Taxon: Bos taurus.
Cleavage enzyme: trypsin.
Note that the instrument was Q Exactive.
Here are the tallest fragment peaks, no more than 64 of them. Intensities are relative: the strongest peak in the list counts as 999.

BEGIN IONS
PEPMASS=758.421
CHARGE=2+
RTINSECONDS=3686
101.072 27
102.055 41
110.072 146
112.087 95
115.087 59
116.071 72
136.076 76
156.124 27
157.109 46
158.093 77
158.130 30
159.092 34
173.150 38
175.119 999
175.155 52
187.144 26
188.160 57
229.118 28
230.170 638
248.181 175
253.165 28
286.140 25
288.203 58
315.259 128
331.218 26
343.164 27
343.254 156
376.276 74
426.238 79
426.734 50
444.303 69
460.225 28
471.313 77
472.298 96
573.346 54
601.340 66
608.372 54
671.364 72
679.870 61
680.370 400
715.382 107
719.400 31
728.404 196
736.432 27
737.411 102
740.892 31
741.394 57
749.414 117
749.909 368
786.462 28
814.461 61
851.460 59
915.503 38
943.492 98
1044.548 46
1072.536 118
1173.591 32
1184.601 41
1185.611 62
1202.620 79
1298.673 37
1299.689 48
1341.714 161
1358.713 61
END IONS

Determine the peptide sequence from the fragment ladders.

The precursor's neutral mass is 1514.827 Da, given m/z 758.421 and charge 2+.

The y ions, taken from the C-terminus, build up from water plus a proton (19.018):
y1 175.119: +156.101 = R
y2 331.218: +156.099 = R
y3 444.303: +113.085 = L/I
y4 573.346: +129.043 = E
y? 915.503: +342.157 = a gap of unknown composition
y? 1044.548: +129.045 = E
y? 1173.591: +129.043 = E
MH+ exceeds the last y ion by 342.24, corresponding to L/I with the terminal +229.16

b series, N-terminal end first, starting from the mass of a proton (1.007):
b1 343.254: +342.247 = L/I with the terminal +229.16
b2 472.298: +129.044 = E
b3 601.340: +129.042 = E
b4 715.382: +114.042 = N
b5 814.461: +99.079 = V
b6 943.492: +129.031 = E
b7 1072.536: +129.044 = E
b8 1185.611: +113.075 = L/I
b9 1341.714: +156.103 = R
The whole peptide (MH+ - H2O) lies 156.11 above the last b ion, matching R

Matched to (tmt)-IEENVEELRR, 1514.826 Da calc. These steps cannot tell L from I.

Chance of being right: 0.99
Matched peaks: y1 = 175.119, cleaved tag = 230.170, prec-NH3²⁺ = 749.909, b9 = 1341.714, b1 = 343.254, a1 = 315.259, b7 = 1072.536, prec-H2O²⁺ = 749.414, b4 = 715.382, b6 = 943.492, b2 = 472.298, immonium R-NH3 = 112.087, y1-NH3 = 158.093, b9²⁺ = 671.364, y3 = 444.303, b3 = 601.340, b8 = 1185.611, b5 = 814.461, y4 = 573.346, y1-H2O = 157.109, y8 = 1044.548, immonium E = 102.055, y7 = 915.503, y9 = 1173.591, internal VE = 229.118, internal ENV = 343.164, y2 = 331.218